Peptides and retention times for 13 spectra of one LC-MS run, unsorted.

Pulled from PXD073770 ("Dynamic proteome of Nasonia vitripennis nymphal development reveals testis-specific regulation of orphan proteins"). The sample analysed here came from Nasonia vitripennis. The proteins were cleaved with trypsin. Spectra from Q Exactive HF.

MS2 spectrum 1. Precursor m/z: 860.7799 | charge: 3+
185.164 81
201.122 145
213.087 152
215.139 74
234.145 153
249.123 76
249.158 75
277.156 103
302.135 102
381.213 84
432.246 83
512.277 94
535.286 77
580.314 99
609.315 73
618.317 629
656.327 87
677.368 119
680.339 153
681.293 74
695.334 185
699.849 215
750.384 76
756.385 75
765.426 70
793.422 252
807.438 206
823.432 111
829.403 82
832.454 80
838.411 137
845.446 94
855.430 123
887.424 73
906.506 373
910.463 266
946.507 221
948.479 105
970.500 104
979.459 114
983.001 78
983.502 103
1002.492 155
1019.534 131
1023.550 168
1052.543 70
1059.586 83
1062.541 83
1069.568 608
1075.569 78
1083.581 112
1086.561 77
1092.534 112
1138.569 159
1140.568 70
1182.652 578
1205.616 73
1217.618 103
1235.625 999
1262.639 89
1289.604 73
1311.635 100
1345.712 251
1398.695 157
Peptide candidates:
1) VSDLQHLLYLYPDLSKDQAFSK (firm)
Peak annotations: 201.122 internal-LS | 213.087 internal-PD | 234.145 y2 | 249.158 internal-LY-CO | 277.156 internal-LY | 302.135 b3 | 381.213 y3 | 512.277 y9^2+ | 535.286 b9^2+ | 580.314 y5 | 609.315 y11-H2O^2+ | 618.317 y11^2+ | 656.327 internal-PDLSKD | 680.339 b6 | 695.334 y6 | 699.849 y12^2+ | 756.385 y13^2+ | 765.426 a7 | 793.422 b7 | 823.432 y7 | 829.403 y14-NH3^2+ | 906.506 b8 | 910.463 y8 | 1019.534 y17^2+ | 1023.550 y9 | 1052.543 b9-NH3 | 1069.568 b9 | 1138.569 y10 | 1182.652 b10 | 1217.618 b21^2+ | 1235.625 y11 | 1345.712 b11 | 1398.695 y12
tR = 80.2 min

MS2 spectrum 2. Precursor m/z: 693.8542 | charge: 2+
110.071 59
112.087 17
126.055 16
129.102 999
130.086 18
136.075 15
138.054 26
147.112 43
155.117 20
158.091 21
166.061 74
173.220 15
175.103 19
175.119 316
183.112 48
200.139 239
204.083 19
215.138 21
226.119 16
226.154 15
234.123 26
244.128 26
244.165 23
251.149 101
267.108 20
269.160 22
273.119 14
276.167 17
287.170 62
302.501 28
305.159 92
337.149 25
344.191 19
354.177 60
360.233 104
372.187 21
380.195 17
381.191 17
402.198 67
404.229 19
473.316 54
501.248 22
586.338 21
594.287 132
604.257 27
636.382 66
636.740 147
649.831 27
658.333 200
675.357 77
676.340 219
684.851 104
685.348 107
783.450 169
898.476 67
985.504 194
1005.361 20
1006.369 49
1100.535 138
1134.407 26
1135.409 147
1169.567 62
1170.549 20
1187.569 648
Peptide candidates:
1) AKSDSDFYIGKR (firm)
Peak annotations: 112.087 imm R-NH3 | 136.075 imm Y | 158.091 y1-NH3 | 175.119 y1 | 183.112 b2-NH3 | 200.139 b2 | 269.160 b3-H2O | 287.170 b3 | 360.233 y3 | 402.198 b4 | 473.316 y4 | 594.287 y10^2+ | 604.257 b6 | 636.382 y5 | 658.333 y11^2+ | 684.851 precursor-H2O^2+ | 685.348 precursor-H2O^2+ isotope | 783.450 y6 | 898.476 y7 | 985.504 y8 | 1100.535 y9 | 1169.567 y10-H2O | 1170.549 y10-NH3 | 1187.569 y10
tR = 22.3 min

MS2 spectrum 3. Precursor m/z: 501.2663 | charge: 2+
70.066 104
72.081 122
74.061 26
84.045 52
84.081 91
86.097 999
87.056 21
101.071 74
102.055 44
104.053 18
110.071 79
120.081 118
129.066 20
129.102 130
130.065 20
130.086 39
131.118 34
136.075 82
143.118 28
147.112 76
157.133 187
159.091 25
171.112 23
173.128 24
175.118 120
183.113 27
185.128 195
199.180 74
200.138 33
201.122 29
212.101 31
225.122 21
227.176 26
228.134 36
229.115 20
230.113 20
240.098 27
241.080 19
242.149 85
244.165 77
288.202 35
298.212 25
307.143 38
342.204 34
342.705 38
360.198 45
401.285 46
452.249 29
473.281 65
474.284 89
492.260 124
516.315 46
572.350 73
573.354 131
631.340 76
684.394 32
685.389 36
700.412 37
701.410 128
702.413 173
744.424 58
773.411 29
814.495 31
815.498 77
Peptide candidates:
1) QELDDILR (firm)
Peak annotations: 84.045 imm E-H2O | 86.097 imm L/I | 101.071 a1 | 102.055 imm E | 175.118 y1 | 230.113 a2 | 240.098 b2-H2O | 241.080 b2-NH3 | 288.202 y2 | 342.204 internal-DIL | 401.285 y3 | 492.260 precursor-H2O^2+ | 516.315 y4 | 631.340 y5 | 744.424 y6
tR = 57.5 min

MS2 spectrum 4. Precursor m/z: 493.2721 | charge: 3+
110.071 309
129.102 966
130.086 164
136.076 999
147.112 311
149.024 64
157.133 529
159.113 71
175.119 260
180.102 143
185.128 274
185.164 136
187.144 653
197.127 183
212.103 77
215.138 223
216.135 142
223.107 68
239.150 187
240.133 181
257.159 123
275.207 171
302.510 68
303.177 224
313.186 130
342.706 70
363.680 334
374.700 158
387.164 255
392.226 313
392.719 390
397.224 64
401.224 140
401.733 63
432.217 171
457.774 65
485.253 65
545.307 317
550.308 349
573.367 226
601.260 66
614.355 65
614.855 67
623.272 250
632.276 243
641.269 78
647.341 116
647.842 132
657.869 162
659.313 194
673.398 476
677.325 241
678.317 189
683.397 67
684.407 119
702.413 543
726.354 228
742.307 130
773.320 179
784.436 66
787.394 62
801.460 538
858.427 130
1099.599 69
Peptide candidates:
1) YSKPNSVEAVQKK (firm)
Peak annotations: 129.102 y1-H2O | 130.086 y1-NH3 | 136.076 imm Y | 147.112 y1 | 223.107 a2 | 275.207 y2 | 313.186 internal-SKP | 342.706 y6-H2O^2+ | 550.308 y10^2+ | 573.367 y5 | 614.355 y11^2+ | 614.855 y11^2+ isotope | 657.869 y12^2+ | 659.313 b6-H2O | 677.325 b6 | 684.407 y6-H2O | 702.413 y6 | 1099.599 y10
tR = 13.3 min

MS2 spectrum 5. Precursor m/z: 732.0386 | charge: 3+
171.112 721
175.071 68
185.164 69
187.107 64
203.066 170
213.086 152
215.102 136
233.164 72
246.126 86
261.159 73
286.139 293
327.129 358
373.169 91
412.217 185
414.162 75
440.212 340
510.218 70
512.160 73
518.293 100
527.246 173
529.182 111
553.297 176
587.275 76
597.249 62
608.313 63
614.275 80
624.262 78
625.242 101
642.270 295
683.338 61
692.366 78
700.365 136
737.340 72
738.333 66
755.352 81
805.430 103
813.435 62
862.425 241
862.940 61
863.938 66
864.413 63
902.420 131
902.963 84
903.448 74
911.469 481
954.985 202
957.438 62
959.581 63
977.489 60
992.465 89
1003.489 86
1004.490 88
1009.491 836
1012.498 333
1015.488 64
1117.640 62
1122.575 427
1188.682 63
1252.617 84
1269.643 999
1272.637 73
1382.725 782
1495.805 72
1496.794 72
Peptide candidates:
1) AVDSPDNIIFIFESQNKEK (firm)
Peak annotations: 171.112 b2 | 175.071 internal-DS-CO | 187.107 internal-VD-CO | 203.066 internal-DS | 213.086 internal-PD | 215.102 internal-VD | 233.164 internal-IF-CO | 261.159 internal-IF | 286.139 b3 | 327.129 internal-PDN | 373.169 b4 | 414.162 internal-SPDN | 440.212 internal-PDNI | 518.293 y4 | 553.297 internal-PDNII | 700.365 internal-PDNIIF | 805.430 y13^2+ | 862.425 y7 | 862.940 y14^2+ | 902.963 y15-NH3^2+ | 911.469 y15^2+ | 954.985 y16^2+ | 992.465 y8-NH3 | 1003.489 y17-H2O^2+ | 1009.491 y8 | 1012.498 y17^2+ | 1015.488 b18-H2O^2+ | 1122.575 y9 | 1252.617 y10-NH3 | 1269.643 y10 | 1382.725 y11 | 1495.805 y12
tR = 80.7 min

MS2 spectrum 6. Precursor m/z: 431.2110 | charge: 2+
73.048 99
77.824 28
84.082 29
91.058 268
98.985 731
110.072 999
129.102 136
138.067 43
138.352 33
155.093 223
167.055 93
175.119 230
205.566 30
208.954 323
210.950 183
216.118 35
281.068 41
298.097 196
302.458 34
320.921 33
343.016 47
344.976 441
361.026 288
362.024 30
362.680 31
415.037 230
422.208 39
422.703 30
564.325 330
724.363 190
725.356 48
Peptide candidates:
1) HC[Carbamidomethyl]GFGKR (good)
Peak annotations: 84.082 imm K-NH3 | 110.072 imm H | 175.119 y1 | 298.097 b2 | 362.680 y6^2+ | 422.208 precursor-H2O^2+ | 422.703 precursor-NH3^2+ | 564.325 y5 | 724.363 y6
tR = 5.8 min

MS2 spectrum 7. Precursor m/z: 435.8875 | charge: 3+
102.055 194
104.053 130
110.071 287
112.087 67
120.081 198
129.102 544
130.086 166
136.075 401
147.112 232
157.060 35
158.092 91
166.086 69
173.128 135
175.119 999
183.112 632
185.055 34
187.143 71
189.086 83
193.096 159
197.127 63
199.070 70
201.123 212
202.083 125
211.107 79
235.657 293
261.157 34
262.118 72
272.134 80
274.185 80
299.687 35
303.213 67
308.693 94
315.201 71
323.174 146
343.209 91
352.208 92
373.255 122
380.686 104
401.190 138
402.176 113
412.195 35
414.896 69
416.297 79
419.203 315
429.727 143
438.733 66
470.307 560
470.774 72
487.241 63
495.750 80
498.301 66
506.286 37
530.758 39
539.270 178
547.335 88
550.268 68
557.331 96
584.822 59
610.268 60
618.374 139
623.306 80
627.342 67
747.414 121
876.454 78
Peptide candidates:
1) EVSNEEAMLKR (firm)
Peak annotations: 102.055 a1 | 104.053 imm M | 112.087 imm R-NH3 | 158.092 y1-NH3 | 175.119 y1 | 201.123 a2 | 211.107 b2-H2O | 303.213 y2 | 416.297 y3 | 429.727 y7-H2O^2+ | 438.733 y7^2+ | 487.241 y8-NH3^2+ | 495.750 y8^2+ | 530.758 y9-NH3^2+ | 539.270 y9^2+ | 547.335 y4 | 618.374 y5 | 747.414 y6 | 876.454 y7
tR = 26.0 min

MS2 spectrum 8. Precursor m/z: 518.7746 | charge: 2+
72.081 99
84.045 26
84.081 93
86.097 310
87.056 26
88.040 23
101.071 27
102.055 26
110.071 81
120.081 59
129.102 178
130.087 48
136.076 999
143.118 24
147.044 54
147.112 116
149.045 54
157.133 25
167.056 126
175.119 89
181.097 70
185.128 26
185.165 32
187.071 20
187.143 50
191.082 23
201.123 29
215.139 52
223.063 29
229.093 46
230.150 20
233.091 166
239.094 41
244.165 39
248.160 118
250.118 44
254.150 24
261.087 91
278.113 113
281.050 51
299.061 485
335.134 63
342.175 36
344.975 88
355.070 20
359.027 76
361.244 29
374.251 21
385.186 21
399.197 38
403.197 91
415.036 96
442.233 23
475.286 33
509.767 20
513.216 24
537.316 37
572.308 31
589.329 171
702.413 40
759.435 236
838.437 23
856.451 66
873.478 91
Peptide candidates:
1) YNGINNITK (firm)
Peak annotations: 84.081 imm K-NH3 | 86.097 imm L/I | 87.056 imm N | 129.102 y1-H2O | 130.087 y1-NH3 | 136.076 imm Y | 147.112 y1 | 187.143 internal-IT-CO | 215.139 internal-IT | 229.093 internal-NN | 230.150 y2-H2O | 248.160 y2 | 250.118 a2 | 261.087 b2-NH3 | 278.113 b2 | 335.134 b3 | 342.175 internal-INN | 361.244 y3 | 399.197 internal-NGIN | 475.286 y4 | 509.767 precursor-H2O^2+ | 572.308 y5-NH3 | 589.329 y5 | 702.413 y6 | 759.435 y7 | 856.451 y8-NH3 | 873.478 y8
tR = 29.9 min

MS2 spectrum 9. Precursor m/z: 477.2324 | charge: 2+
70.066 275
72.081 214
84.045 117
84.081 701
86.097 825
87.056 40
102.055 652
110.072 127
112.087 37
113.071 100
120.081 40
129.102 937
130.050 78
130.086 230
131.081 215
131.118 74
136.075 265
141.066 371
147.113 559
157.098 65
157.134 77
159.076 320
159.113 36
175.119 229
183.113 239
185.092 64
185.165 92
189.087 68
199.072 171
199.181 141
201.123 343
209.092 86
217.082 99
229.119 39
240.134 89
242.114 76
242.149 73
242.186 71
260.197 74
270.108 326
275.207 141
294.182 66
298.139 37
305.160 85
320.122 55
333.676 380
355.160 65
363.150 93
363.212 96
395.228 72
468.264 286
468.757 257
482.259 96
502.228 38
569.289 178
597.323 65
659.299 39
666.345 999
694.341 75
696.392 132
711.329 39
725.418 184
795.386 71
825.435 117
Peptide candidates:
1) ASEPSSTFK (firm)
Peak annotations: 70.066 imm P | 84.045 imm E-H2O | 84.081 imm K-NH3 | 102.055 imm E | 120.081 imm F | 129.102 y1-H2O | 130.086 y1-NH3 | 131.081 a2 | 141.066 b2-H2O | 147.113 y1 | 159.076 b2 | 270.108 b3-H2O | 294.182 y2 | 333.676 y6^2+ | 395.228 y3 | 482.259 y4 | 569.289 y5 | 666.345 y6 | 795.386 y7
Looks chimeric with: KEVSSYIK/2 at m/z 477.27, with 260.197 y2 | 597.323 y5 | 694.341 b6 | 696.392 y6 | 825.435 y7
tR = 18.5 min

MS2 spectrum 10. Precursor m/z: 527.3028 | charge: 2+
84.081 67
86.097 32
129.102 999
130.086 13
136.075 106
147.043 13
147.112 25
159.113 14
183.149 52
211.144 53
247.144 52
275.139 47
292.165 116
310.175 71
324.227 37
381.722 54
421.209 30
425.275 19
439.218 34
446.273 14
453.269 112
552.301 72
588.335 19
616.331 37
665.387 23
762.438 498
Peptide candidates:
1) YKPILEYK (firm)
Peak annotations: 84.081 imm K-NH3 | 86.097 imm L/I | 129.102 y1-H2O | 130.086 y1-NH3 | 136.075 imm Y | 147.112 y1 | 183.149 internal-PI-CO | 211.144 internal-PI | 275.139 b2-NH3 | 292.165 b2 | 310.175 y2 | 324.227 internal-PIL | 381.722 y6^2+ | 421.209 y3-H2O | 439.218 y3 | 453.269 internal-PILE | 552.301 y4 | 616.331 internal-PILEY | 665.387 y5 | 762.438 y6
tR = 35.0 min

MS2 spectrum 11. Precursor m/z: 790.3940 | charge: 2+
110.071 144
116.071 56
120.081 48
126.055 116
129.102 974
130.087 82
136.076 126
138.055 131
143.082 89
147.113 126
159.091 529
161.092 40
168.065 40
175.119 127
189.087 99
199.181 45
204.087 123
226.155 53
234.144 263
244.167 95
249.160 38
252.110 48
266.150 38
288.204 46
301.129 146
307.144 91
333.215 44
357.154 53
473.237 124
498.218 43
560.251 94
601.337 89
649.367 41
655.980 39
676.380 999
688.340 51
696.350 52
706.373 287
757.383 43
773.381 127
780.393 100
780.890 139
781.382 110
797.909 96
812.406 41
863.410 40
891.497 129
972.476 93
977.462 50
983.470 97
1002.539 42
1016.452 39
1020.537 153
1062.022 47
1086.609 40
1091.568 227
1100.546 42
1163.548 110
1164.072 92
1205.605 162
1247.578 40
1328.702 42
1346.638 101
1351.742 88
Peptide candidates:
1) STWNAEGKPEFVKS (firm)
Peak annotations: 120.081 imm F | 159.091 imm W | 161.092 a2 | 189.087 b2 | 234.144 y2 | 333.215 y3 | 357.154 b3-H2O | 473.237 internal-PEFV | 560.251 b5 | 601.337 internal-PEFVK | 696.350 y12^2+ | 706.373 y6 | 781.382 precursor-H2O^2+ | 891.497 y8 | 1002.539 y9-H2O | 1020.537 y9 | 1091.568 y10 | 1205.605 y11 | 1247.578 b11 | 1346.638 b12
tR = 38.2 min

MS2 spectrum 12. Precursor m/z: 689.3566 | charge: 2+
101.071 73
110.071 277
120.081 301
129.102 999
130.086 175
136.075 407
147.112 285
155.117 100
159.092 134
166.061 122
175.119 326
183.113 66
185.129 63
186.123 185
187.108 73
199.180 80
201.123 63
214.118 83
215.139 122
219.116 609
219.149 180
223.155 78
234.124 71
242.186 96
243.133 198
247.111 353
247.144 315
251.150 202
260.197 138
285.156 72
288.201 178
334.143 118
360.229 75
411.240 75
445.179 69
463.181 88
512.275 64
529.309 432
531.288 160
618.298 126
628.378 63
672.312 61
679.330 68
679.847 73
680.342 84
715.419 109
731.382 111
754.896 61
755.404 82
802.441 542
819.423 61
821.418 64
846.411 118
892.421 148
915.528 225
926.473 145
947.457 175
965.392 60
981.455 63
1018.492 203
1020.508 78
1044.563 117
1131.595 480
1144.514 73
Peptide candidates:
1) M[Oxidation]VSEISSVPGISR (firm)
Peak annotations: 175.119 y1 | 183.113 b2-CH4SO | 219.116 a2 | 247.111 b2 | 334.143 b3 | 445.179 b4-H2O | 463.181 b4 | 529.309 y5 | 628.378 y6 | 802.441 y8 | 915.528 y9 | 1044.563 y10 | 1131.595 y11
tR = 50.4 min

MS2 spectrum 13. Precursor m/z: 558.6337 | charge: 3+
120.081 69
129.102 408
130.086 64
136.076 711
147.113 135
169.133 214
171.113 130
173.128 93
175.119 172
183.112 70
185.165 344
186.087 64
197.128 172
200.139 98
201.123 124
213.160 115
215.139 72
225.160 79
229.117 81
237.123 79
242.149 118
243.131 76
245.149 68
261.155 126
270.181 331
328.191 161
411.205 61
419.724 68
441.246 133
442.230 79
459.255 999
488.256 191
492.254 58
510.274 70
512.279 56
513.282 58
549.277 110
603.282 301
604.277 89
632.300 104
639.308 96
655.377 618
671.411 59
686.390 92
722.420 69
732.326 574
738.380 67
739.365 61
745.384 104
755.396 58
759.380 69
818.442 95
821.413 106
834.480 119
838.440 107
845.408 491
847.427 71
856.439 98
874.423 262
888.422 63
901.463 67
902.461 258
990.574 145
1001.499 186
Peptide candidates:
1) QGNKVEVTYPVPTNK (firm)
Peak annotations: 129.102 y1-H2O | 130.086 y1-NH3 | 136.076 imm Y | 147.113 y1 | 169.133 internal-PV-CO | 173.128 internal-VT-CO | 183.112 internal-VT-H2O | 186.087 b2 | 197.128 internal-PV | 201.123 internal-VT | 229.117 internal-VE | 261.155 y2 | 328.191 y6^2+ | 419.724 b8-H2O^2+ | 441.246 y4-H2O | 442.230 y4-NH3 | 459.255 y4 | 639.308 b6-NH3 | 655.377 y6 | 738.380 b7-NH3 | 755.396 b7 | 818.442 y7 | 838.440 b8-H2O | 902.461 y8-NH3 | 1001.499 b9-H2O
Looks chimeric with: LGVIEDAQNR/2 at m/z 557.80, with 171.113 b2 | 175.119 y1 | 270.181 b3 | 488.256 y4 | 603.282 y5 | 732.326 y6 | 845.408 y7
tR = 34.6 min